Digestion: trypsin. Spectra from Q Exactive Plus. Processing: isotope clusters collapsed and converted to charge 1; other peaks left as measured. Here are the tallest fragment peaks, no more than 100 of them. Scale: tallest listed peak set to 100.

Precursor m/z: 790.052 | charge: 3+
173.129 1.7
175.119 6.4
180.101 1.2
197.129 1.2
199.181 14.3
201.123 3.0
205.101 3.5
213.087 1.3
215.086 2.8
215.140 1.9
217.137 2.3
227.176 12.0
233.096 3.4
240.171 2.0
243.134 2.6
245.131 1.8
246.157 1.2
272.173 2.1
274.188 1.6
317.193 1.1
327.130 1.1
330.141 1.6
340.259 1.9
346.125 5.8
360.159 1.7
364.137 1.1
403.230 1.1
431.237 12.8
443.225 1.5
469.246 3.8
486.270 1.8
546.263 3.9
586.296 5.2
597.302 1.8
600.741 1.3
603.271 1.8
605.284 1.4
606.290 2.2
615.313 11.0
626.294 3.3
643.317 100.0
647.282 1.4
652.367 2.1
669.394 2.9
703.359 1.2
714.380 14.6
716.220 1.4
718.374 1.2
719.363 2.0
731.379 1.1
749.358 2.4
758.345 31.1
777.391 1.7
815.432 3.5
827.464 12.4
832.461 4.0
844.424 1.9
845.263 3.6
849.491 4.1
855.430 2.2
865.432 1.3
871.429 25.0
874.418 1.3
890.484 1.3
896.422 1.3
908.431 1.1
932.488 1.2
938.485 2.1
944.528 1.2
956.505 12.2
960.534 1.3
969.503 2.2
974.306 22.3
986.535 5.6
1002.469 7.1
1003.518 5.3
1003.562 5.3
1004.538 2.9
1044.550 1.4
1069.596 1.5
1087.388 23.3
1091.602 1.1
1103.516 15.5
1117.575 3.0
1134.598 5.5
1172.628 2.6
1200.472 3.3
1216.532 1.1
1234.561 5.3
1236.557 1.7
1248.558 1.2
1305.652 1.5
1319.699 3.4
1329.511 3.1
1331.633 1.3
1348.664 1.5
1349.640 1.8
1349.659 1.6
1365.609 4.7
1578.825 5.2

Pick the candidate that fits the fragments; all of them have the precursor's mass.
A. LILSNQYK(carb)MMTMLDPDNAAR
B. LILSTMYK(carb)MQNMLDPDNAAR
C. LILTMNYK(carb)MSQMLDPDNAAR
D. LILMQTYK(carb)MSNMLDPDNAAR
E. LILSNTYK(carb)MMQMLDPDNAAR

(A)

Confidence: very likely, 90%
Ions assigned:
175.119 y_1
246.157 y_2
317.193 y_3
431.237 y_4
546.263 y_5
643.317 y_6
758.345 y_7
871.429 y_8
1002.469 y_9
1103.516 y_10
1234.561 y_11
1365.609 y_12
227.176 b_2
340.259 b_3
669.394 b_6
832.461 b_7
1003.562 b_8
1134.598 b_9
626.294 y_6-17
652.367 b_6-17
815.432 b_7-17
986.535 b_8-17
1117.575 b_9-17
1348.664 b_11-18
1349.659 b_11-17
199.181 a_2
173.129 int LS-28
201.123 int LS
205.101 int MT-28
213.087 int DP
215.086 int MT-18
217.137 int ML-28
233.096 int MT
245.131 int ML
327.130 int PDN
330.141 int SNQ
346.125 int MMT-18
360.159 int MLD
364.137 int MMT
443.225 int LSNQ